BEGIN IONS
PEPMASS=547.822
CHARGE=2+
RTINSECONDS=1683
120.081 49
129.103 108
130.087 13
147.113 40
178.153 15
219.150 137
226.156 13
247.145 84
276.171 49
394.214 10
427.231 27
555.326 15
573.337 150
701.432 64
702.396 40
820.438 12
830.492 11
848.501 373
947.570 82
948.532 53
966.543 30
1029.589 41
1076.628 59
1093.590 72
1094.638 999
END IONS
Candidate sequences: {"FVFKPNSKK": "very strong"}
Mods: none
Backbone bonds with an ion: 6 of 8
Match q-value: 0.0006
Protein match: Origin recognition complex subunit 3 (ORC3, Q9UBD5)
Neutral mass: 1093.629 Da
Residues the ladder does not order: P5-S7
Assigned peaks: 1094.64 is precursor, 848.50 is y7, 573.34 is y5, 219.15 is a2, 129.10 is y1-H2O, 247.15 is b2, 947.57 is y8, 701.43 is y6, 948.53 is b8, 120.08 is immonium F, 276.17 is internal FK, 147.11 is y1, 427.23 is internal KPNS, 555.33 is y5-H2O, 130.09 is y1-NH3, 226.16 is internal KP, 820.44 is b7, 830.49 is y7-H2O, 394.21 is b3

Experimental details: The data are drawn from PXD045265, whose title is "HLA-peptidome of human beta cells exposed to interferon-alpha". Taxon: Homo sapiens. Conditions of this sample: strain: ECN90 beta-cell line; material: pancreatic beta cells; treatment: interferon-alpha; fraction: odd HPLC fractions pool. Peptides analyzed as is, no protease digest. Instrument of acquisition: Q Exactive HF.